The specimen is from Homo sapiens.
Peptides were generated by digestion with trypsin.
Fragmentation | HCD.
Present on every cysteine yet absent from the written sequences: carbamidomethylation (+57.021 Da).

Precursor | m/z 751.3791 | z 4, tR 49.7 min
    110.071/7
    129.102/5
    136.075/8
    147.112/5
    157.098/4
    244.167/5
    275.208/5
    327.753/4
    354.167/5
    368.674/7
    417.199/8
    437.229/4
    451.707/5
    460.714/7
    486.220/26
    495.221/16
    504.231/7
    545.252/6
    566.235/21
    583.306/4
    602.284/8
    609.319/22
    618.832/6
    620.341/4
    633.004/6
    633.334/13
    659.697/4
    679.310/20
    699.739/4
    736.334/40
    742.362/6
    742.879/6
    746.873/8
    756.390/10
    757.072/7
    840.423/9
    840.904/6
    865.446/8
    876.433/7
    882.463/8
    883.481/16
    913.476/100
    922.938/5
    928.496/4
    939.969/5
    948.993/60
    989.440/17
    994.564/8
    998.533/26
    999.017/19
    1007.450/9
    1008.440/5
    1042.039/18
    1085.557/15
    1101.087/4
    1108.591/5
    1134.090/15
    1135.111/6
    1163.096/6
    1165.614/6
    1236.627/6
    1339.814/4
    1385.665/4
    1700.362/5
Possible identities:
  (ac)-GGHSGQLGPSSVAPSFRPEDELEHLTKK	90%
Formula: C130H204N38O44; Theoretical neutral mass: 3001.4894 Da; Error: -0.7 ppm; Share of listed intensity explained: 66%; Bonds covered: 11 of 27; Protein match: Lipoma-preferred partner (LPP, Q93052); Protein positions: 372-399; Measured neutral mass: 3001.487 Da; Stretches of unproven order: G1-Q6, P14-L25
Peak assignments:
immonium H	110.071
y1-H2O+	129.102
y1+	147.112
y2+	275.208
b8++	368.674
b9++	417.199
b10-H2O++	451.707
b10++	460.714
b11-H2O++	495.221
b11++	504.231
b12-NH3++	545.252
b6+	566.235
y15+++	609.319
y16+++	633.004
y16+++ isotope	633.334
b7+	679.310
b8+	736.334
prec-H2O++++	746.873
y20+++	756.390
b25+++	876.433
y15++	913.476
y16++	948.993
b11-H2O+	989.440
y17++	998.533
b11+	1007.450
y18++	1042.039
y19++	1085.557
y20++	1134.090